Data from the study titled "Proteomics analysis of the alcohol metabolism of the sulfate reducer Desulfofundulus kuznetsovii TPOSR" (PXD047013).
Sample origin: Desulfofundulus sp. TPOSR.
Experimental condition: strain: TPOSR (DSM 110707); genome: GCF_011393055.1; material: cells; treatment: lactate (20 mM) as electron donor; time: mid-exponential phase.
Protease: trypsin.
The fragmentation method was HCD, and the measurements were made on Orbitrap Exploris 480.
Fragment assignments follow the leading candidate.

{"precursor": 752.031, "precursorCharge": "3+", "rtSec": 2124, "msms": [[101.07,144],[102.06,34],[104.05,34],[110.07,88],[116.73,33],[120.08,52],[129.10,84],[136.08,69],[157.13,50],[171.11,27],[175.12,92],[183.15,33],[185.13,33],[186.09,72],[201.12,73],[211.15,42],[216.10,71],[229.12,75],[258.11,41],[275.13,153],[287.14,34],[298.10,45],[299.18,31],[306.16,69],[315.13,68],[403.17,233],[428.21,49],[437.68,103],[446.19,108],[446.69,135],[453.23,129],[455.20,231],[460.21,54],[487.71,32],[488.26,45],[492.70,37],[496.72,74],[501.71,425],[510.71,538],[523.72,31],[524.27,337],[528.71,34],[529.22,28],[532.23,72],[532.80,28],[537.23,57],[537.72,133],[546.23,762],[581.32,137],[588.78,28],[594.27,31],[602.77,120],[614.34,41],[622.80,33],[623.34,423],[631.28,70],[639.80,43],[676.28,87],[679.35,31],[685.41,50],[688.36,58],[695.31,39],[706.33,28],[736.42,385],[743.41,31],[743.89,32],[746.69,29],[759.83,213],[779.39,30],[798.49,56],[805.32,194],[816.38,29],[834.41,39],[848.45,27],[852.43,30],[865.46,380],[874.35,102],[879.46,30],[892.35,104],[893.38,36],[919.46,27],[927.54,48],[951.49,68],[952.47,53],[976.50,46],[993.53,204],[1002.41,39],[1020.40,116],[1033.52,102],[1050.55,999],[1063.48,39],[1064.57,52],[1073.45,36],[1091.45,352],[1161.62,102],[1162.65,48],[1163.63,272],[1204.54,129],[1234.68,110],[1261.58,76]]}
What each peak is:
mz,ion
175.12,y1
306.16,y2
453.23,y3
524.27,y4
623.34,y5
736.42,y6
865.46,y7
993.53,y8
1050.55,y9
1163.63,y10
275.13,b2
460.21,b4
676.28,b6
805.32,b7
403.17,b7(2+)
892.35,b8
446.69,b8(2+)
510.71,b9(2+)
1091.45,b10
546.23,b10(2+)
1204.54,b11
602.77,b11(2+)
631.28,b12(2+)
695.31,b13(2+)
759.83,b14(2+)
816.38,b15(2+)
976.50,y8-NH3
488.26,y8-H2O(2+)
1033.52,y9-NH3
874.35,b8-H2O
437.68,b8-H2O(2+)
1002.41,b9-H2O
501.71,b9-H2O(2+)
1073.45,b10-H2O
537.23,b10-H2O(2+)
537.72,b10-NH3(2+)
157.13,internal-AL-CO
171.11,internal-LG
185.13,internal-AL
186.09,internal-GQ
216.10,internal-QS
287.14,internal-SQA
315.13,internal-GQE
428.21,internal-LGQE
101.07,immonium Q
102.06,immonium E
104.05,immonium M
110.07,immonium H
120.08,immonium F
Putative peptide: HHGQSEESQALGQEIVAFMR (50%); HHGQSEESQAIGQEIVAFMR (50%)
Mass alone cannot separate the I and L versions.
Neutral mass: 2253.071 Da